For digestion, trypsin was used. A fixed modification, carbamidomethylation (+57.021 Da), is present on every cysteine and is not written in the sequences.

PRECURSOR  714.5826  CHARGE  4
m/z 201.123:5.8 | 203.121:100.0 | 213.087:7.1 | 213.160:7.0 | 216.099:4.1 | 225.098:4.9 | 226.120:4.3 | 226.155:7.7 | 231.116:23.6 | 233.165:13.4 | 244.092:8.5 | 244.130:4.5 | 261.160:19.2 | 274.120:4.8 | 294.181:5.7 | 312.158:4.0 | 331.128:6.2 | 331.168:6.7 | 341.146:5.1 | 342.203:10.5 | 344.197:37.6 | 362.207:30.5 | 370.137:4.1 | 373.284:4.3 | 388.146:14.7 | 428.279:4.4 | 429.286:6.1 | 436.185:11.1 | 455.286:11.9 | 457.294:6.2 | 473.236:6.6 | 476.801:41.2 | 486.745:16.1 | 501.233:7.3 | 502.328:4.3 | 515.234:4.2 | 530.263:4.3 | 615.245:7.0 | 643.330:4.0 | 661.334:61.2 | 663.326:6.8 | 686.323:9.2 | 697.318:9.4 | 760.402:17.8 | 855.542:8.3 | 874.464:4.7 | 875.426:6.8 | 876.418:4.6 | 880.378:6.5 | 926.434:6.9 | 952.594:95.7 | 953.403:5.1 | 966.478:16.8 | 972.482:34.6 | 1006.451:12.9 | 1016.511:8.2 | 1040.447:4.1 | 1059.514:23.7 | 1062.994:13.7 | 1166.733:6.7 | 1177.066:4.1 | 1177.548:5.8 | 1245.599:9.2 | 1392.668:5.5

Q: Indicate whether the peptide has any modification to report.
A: Affirmative: deamidation on N12.

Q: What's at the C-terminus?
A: Lysine [K].

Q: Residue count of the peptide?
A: 24 amino acid residues.

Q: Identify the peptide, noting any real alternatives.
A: MVGSQDILCSEN(+0.98)KFWSPDVPKCEK (prob. 0.95)

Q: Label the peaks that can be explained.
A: {"436.19": "y3 +CEK", "661.33": "y5 +PK", "331.17": "y5^2", "760.40": "y6 +V", "875.43": "y7 +D", "972.48": "y8 +P", "486.75": "y8^2", "1059.51": "y9 +S", "530.26": "y9^2", "1245.60": "y10 +W", "1392.67": "y11 +F", "926.43": "y15^2", "1006.45": "y16^2 +C", "1062.99": "y17^2 +L", "231.12": "b2 +MV", "643.33": "y5-H2O", "203.12": "a2", "213.09": "internal-PD", "216.10": "internal-SQ", "226.16": "internal-PK", "244.09": "internal-QD", "244.13": "internal-N(+0.98)K", "274.12": "internal-LC", "312.16": "internal-PDV", "331.13": "internal-SQD", "342.20": "internal-DIL", "388.15": "internal-GSQD"}

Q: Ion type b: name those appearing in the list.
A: b2.

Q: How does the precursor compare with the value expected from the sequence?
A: Error in ppm: +1.3 (calculated m/z 714.5817).